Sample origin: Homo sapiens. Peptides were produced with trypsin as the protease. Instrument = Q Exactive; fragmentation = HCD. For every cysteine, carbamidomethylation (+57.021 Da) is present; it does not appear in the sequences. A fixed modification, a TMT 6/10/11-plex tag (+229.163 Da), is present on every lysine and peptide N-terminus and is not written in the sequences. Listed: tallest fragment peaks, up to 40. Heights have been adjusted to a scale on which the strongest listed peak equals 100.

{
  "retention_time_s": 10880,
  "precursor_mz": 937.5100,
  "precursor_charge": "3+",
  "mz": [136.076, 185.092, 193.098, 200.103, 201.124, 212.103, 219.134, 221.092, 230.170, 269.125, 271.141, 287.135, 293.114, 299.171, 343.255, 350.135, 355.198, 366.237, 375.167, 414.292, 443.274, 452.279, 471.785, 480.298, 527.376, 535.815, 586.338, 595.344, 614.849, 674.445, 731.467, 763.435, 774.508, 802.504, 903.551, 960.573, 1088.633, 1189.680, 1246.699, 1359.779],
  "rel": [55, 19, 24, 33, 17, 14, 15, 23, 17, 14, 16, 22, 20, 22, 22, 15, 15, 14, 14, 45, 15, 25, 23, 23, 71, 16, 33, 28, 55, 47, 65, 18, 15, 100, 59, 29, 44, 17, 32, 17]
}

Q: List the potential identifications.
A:
1. IAIFGATGQTGLTTLAQAVQAGYEVT (prob. 99%)

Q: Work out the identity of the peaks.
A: 136.076 -> imm Y, 193.098 -> internal GY-CO, 200.103 -> internal AQ, 201.124 -> y2-H2O+, 219.134 -> y2+, 221.092 -> internal GY, 230.170 -> whole tag, 269.125 -> internal TGQ-H2O, 271.141 -> internal AQA, 287.135 -> internal TGQ, 293.114 -> internal YE, 299.171 -> internal QAV, 343.255 -> b1+, 350.135 -> internal GYE, 414.292 -> b2+, 527.376 -> b3+, 674.445 -> b4+, 731.467 -> b5+, 774.508 -> a6+, 802.504 -> b6+, 903.551 -> b7+, 960.573 -> b8+, 1088.633 -> b9+, 1189.680 -> b10+, 1246.699 -> b11+, 1359.779 -> b12+

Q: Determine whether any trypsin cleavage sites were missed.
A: No, none.